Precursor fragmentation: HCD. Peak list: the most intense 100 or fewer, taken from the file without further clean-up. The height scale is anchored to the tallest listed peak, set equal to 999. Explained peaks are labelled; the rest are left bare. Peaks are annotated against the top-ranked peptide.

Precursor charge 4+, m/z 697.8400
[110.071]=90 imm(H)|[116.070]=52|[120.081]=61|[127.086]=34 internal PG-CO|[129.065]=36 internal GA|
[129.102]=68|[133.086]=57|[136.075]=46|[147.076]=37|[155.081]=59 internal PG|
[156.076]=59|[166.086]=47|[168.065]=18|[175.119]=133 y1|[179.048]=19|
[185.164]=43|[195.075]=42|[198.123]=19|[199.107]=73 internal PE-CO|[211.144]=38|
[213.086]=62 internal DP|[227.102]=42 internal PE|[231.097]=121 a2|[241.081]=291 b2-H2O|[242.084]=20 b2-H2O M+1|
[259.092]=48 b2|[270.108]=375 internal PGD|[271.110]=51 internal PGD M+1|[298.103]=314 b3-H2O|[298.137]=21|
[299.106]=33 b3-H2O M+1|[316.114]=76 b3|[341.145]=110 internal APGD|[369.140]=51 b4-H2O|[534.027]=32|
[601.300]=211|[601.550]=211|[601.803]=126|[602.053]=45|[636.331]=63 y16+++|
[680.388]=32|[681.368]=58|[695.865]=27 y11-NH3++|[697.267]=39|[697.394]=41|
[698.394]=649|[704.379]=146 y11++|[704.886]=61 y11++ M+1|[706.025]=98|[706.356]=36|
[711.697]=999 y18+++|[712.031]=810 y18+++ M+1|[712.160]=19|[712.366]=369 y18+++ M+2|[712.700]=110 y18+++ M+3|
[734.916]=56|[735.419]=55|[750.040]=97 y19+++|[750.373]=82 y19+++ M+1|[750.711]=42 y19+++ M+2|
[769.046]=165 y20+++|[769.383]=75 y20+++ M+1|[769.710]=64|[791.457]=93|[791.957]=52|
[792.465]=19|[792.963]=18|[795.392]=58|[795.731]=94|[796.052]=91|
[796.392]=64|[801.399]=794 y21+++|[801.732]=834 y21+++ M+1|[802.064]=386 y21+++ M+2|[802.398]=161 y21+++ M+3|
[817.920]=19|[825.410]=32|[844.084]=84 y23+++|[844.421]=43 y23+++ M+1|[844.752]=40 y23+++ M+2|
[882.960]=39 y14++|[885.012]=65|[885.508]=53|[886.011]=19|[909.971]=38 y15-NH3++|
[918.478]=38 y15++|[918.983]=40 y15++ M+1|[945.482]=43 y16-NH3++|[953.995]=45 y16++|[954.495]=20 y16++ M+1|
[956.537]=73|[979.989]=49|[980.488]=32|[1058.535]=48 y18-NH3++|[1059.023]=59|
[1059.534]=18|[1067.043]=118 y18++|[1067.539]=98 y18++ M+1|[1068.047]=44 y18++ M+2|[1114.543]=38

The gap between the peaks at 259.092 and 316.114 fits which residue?
Observed difference: 57.022. Matching residue: glycine (G). Residue mass: 57.021.

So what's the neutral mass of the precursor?
Subtract 1.00728 from the m/z and multiply the result by 4: 2787.331 Da.

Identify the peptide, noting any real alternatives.
EEGAPGDPEAALEDNLARIRENHER
Estimated confidence: 0.99
Not ruled out: none close

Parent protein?
Mannosyl-oligosaccharide 1,2-alpha-mannosidase IA (MAN1A1, P33908), residues 106 to 130.

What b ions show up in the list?
b2 and b3.

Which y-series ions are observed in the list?
y1, y11, y14, y15, y16, y18, y19, y20, y21 and y23.